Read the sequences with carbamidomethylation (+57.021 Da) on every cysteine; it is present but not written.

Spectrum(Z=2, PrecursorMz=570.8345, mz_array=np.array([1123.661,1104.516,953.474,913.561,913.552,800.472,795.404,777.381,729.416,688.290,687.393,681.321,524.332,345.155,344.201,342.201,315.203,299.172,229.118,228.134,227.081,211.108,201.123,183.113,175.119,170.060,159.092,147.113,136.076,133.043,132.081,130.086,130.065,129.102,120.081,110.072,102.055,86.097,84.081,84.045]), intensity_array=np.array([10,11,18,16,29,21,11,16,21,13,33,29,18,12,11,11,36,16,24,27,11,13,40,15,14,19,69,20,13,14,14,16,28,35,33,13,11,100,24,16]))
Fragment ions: y1 +K at 147.113, y3 +PA at 315.203, y7 at 729.416, b2 +LN at 228.134, b3 +A at 299.172, y1-H2O at 129.102, y1-NH3 at 130.086, y2-NH3 at 201.123, b2-NH3 at 211.108, Imm-E-H2O at 84.045, Imm-K-NH3 at 84.081, Imm-L/I at 86.097, Imm-E at 102.055
Candidates:
1) LNALTEALPAK | 0.99
Modifications: none | Elemental formula: C51H89N13O16 | Calculated mass: 1139.6550 Da | Mass error: -0.5 ppm | Intensity explained: 42% | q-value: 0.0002 | From protein: Uncharacterized protein (NEMVEDRAFT_v1g223229, A7T734) | Species: Nematostella vectensis | Precursor neutral mass: 1139.654 Da | Order not fixed by the main ion series: L1-N2, T5-L8, P9-A10

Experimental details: This one is from Nematostella vectensis. The peptides result from digestion with trypsin. For these measurements the instrument was Q Exactive. Multiply charged fragments may be listed at their singly charged m/z, since the data were charge-deconvoluted.